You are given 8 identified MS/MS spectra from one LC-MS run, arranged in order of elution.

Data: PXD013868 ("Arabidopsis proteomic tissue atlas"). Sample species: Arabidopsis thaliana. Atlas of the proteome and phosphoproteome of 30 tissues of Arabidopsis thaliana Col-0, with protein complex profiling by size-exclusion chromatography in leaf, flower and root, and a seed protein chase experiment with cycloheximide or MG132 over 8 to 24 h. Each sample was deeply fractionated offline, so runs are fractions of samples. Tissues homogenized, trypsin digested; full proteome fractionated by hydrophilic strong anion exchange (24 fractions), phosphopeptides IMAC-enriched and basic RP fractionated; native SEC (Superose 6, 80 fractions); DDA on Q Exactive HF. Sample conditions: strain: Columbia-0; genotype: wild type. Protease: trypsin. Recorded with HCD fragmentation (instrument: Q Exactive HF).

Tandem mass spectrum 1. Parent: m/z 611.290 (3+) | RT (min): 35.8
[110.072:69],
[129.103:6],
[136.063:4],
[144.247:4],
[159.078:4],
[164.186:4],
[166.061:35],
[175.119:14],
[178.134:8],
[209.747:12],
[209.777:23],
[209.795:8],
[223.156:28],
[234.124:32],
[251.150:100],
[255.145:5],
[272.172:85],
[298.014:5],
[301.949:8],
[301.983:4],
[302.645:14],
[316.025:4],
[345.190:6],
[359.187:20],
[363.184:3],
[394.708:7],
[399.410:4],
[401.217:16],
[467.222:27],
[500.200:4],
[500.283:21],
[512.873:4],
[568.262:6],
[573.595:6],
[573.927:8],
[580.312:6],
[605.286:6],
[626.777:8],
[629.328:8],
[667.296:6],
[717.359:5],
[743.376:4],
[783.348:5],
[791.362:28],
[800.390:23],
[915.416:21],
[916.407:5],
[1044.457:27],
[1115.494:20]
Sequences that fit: {"LHSELHAEDGNEVEPR": 0.99}
Precursor neutral mass: 1830.848 Da
Peak annotations:
mz,ion
175.119,y1
272.172,y2
401.217,y3
500.283,y4
629.328,y5
743.376,y6
800.390,y7
915.416,y8
1044.457,y9
1115.494,y10
626.777,y11²⁺
791.362,y14²⁺
573.595,y15³⁺
251.150,b2
467.222,b4
580.312,b5
717.359,b6
359.187,b6²⁺
394.708,b7²⁺
255.145,y2-NH3
363.184,y6-H2O²⁺
223.156,a2
605.286,p-H2O³⁺
110.072,immonium H
573.927,y15³⁺+i

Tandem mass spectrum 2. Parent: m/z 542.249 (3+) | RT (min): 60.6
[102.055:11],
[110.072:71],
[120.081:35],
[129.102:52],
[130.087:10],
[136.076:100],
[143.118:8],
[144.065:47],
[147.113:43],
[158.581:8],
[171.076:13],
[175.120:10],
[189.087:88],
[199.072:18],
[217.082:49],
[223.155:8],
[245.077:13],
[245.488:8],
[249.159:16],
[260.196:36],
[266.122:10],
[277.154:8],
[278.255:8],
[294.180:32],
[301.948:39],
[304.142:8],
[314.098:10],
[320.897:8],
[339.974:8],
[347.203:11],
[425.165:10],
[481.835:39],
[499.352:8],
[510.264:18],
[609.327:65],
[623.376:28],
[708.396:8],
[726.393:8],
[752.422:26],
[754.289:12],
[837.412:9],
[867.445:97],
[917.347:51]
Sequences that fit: {"AGHPM(+15.99)EDYVVSEFK": 0.99}
Precursor neutral mass: 1623.725 Da
Peak annotations:
mz,ion
147.113,y1
294.180,y2
510.264,y4
609.327,y5
708.396,y6
266.122,b3
754.289,b7
917.347,b8
129.102,y1-H2O
130.087,y1-NH3
277.154,y2-NH3
102.055,immonium E
110.072,immonium H
120.081,immonium F
136.076,immonium Y

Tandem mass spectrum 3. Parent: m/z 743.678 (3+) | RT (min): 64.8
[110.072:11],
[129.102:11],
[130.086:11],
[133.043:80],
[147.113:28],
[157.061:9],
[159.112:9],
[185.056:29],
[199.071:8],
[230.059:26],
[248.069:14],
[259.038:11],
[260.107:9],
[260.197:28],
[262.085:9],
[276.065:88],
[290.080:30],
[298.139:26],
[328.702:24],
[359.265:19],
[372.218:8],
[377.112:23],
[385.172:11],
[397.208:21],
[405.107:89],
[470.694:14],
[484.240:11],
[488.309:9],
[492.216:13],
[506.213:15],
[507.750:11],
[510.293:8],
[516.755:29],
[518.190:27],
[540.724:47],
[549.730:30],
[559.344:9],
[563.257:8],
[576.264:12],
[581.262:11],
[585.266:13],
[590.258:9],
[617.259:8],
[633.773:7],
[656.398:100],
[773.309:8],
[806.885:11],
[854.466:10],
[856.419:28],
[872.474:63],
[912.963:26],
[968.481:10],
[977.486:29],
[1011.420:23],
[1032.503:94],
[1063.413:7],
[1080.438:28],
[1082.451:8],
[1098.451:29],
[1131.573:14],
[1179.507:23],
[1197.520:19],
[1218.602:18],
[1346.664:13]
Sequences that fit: {"C(+57.02)DELVEHGASVC(+57.02)ESPAEVIK": 0.99}
Precursor neutral mass: 2228.012 Da
Peak annotations:
mz,ion
147.113,y1
260.197,y2
359.265,y3
488.309,y4
559.344,y5
656.398,y6
328.702,y6²⁺
372.218,y7²⁺
872.474,y8
1032.503,y9
516.755,y9²⁺
1131.573,y10
1218.602,y11
1346.664,y13
806.885,y15²⁺
856.419,y16²⁺
912.963,y17²⁺
977.486,y18²⁺
276.065,b2
405.107,b3
518.190,b4
617.259,b5
470.694,b8²⁺
1011.420,b9
506.213,b9²⁺
1098.451,b10
549.730,b10²⁺
1197.520,b11
129.102,y1-H2O
130.086,y1-NH3
854.466,y8-H2O
507.750,y9-H2O²⁺
968.481,y18-H2O²⁺
1080.438,b10-H2O
540.724,b10-H2O²⁺
1179.507,b11-H2O
590.258,b11-H2O²⁺
133.043,a1
248.069,a2
377.112,a3
260.107,internal VC(+57.02)
262.085,internal C(+57.02)E-CO
290.080,internal C(+57.02)E
298.139,internal PAE
385.172,internal ESPA
397.208,internal PAEV
510.293,internal PAEVI
110.072,immonium H

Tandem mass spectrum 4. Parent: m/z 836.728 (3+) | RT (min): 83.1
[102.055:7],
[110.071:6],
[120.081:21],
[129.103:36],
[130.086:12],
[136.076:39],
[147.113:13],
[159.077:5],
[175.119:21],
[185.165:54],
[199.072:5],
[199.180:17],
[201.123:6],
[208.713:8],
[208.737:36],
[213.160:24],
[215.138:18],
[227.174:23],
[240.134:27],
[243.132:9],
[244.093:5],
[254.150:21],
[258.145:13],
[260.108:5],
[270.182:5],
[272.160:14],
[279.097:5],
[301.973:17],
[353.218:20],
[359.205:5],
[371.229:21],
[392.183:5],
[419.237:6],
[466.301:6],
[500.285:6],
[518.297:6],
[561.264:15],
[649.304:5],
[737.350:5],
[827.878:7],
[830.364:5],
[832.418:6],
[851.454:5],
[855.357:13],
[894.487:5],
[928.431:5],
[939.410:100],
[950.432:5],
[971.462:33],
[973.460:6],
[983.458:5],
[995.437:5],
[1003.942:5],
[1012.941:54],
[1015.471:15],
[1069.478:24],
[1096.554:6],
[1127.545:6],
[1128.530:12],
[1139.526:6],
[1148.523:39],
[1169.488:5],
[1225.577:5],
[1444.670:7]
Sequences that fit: {"VIGTIFPAPC(+57.02)DNLDRYDEQER": 0.90}
Precursor neutral mass: 2507.162 Da
Peak annotations:
mz,ion
175.119,y1
561.264,y4
995.437,y7
855.357,y13²⁺
939.410,y15²⁺
1012.941,y16²⁺
1069.478,y17²⁺
1148.523,y19²⁺
213.160,b2
270.182,b3
371.229,b4
1003.942,y16-H2O²⁺
1139.526,y19-H2O²⁺
353.218,b4-H2O
466.301,b5-H2O
185.165,a2
159.077,internal GT
215.138,internal TI
254.150,internal IGT-H2O
272.160,internal IGT
279.097,internal YD
102.055,immonium E
120.081,immonium F
136.076,immonium Y

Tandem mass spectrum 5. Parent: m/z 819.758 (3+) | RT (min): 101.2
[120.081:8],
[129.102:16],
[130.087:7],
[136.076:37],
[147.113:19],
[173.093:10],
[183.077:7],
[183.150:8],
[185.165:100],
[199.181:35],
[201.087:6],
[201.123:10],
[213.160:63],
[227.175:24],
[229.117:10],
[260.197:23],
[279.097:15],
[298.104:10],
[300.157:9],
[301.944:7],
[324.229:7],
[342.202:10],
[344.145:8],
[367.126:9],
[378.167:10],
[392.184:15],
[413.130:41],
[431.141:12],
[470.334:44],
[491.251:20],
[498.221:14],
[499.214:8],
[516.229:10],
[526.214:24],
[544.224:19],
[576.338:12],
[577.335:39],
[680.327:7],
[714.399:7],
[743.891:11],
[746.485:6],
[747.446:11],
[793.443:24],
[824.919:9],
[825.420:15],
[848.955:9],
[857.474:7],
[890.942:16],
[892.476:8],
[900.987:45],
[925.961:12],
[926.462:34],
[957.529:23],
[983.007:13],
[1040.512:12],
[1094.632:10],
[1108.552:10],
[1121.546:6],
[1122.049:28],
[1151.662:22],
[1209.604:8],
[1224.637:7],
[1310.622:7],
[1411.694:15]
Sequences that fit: {"EADDLLSQGTYLGPLHGIPYGLK": 0.99}
Precursor neutral mass: 2456.252 Da
Peak annotations:
mz,ion
147.113,y1
260.197,y2
577.335,y5
747.446,y7
1094.632,y10
1151.662,y11
576.338,y11²⁺
714.399,y13²⁺
793.443,y15²⁺
857.474,y16²⁺
900.987,y17²⁺
957.529,y18²⁺
201.087,b2
431.141,b4
544.224,b5
129.102,y1-H2O
130.087,y1-NH3
848.955,y16-NH3²⁺
892.476,y17-NH3²⁺
183.077,b2-H2O
298.104,b3-H2O
413.130,b4-H2O
526.214,b5-H2O
173.093,a2
516.229,a5
342.202,internal DLL
344.145,internal DDL
136.076,immonium Y

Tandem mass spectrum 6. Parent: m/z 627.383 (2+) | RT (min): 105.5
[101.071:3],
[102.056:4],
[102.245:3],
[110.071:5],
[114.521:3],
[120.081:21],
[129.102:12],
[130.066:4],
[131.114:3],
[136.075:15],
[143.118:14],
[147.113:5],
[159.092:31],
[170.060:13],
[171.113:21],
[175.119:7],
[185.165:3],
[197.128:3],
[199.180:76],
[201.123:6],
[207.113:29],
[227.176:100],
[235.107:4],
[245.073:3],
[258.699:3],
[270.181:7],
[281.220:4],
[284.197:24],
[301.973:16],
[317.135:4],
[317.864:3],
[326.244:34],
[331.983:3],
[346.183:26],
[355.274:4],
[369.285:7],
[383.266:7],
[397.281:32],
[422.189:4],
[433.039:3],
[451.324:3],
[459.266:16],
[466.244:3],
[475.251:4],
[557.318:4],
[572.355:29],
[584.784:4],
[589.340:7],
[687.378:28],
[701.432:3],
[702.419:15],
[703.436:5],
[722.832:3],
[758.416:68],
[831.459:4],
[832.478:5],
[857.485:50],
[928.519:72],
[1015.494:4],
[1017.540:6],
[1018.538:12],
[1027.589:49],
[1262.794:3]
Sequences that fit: {"LLVAVADLLGNR": 0.99}
Precursor neutral mass: 1252.751 Da
Peak annotations:
mz,ion
175.119,y1
346.183,y3
459.266,y4
572.355,y5
687.378,y6
758.416,y7
857.485,y8
928.519,y9
1027.589,y10
227.176,b2
326.244,b3
397.281,b4
199.180,a2
369.285,a4
143.118,internal VA-CO
171.113,internal VA
270.181,internal VAV
284.197,internal LVA
383.266,internal LVAV

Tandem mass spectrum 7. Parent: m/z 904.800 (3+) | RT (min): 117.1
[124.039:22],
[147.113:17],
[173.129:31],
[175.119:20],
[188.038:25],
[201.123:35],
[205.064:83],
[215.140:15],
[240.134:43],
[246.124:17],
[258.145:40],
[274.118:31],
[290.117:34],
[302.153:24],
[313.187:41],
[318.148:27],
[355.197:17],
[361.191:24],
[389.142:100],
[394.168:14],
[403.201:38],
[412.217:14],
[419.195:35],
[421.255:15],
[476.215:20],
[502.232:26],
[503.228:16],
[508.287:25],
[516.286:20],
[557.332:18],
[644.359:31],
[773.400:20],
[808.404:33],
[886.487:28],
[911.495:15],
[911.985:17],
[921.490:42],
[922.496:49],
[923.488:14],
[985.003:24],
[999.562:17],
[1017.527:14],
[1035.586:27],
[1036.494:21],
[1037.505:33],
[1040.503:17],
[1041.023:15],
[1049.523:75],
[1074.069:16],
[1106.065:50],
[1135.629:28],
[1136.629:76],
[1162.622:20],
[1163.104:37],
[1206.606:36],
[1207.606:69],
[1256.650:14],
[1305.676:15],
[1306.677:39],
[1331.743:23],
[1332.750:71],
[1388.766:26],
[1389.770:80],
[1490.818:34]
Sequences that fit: {"VTGMLLEM(+15.99)DQTEVLHLLESPEALK": 0.99}
Precursor neutral mass: 2711.378 Da
Peak annotations:
mz,ion
147.113,y1
557.332,y5
644.359,y6
773.400,y7
886.487,y8
999.562,y9
1136.629,y10
911.495,y16²⁺
985.003,y17²⁺
1049.523,y18²⁺
1106.065,y19²⁺
1162.622,y20²⁺
1256.650,y22²⁺
201.123,b2
258.145,b3
1331.743,y12-NH3
1017.527,y18-CH4SO²⁺
1040.503,y18-H2O²⁺
1041.023,y18-NH3²⁺
1074.069,y19-CH4SO²⁺
240.134,b3-H2O
173.129,a2
290.117,internal TGM
302.153,internal GML
403.201,internal TGML
Looks chimeric with: GM(+15.99)LTGPVTILNWSFVR (2+), giving y1 175.119, b2 205.064, b3 318.148, b4 419.195, y3 421.255, b5 476.215, y4 508.287, y6 808.404, y7 921.490, y9 1135.629, y12 1388.766

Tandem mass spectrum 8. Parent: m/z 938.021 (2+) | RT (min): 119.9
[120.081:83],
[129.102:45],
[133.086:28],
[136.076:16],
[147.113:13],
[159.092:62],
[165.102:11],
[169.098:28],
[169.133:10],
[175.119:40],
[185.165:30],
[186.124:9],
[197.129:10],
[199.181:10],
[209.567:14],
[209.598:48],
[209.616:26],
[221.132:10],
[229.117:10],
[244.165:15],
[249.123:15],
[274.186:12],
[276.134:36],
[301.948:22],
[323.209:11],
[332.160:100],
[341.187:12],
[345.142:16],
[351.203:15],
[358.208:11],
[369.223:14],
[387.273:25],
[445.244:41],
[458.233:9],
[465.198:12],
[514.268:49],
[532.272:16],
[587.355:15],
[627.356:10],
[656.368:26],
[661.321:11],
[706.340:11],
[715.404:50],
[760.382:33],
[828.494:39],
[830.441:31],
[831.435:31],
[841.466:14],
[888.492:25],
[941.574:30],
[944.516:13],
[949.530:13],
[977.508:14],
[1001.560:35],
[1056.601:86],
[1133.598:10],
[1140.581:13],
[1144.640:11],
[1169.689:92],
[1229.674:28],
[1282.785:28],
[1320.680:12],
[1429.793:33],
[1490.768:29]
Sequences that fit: {"FTTDQLLDLLQEAIVR": 0.90}
Organism: Arabidopsis thaliana | Precursor neutral mass: 1874.027 Da
Peak annotations:
mz,ion
175.119,y1
274.186,y2
387.273,y3
587.355,y5
715.404,y6
828.494,y7
941.574,y8
1056.601,y9
1169.689,y10
1282.785,y11
249.123,b2
465.198,b4
706.340,b6
332.160,b3-H2O
221.132,a2
345.142,internal TDQ
120.081,immonium F
Looks chimeric with: YEGKPFLAQVWPGPVYFPDFLNPK (3+), giving y1 147.113, y2 244.165, y3 358.208, y7 830.441, y8 977.508, b10 1133.598, y13 1490.768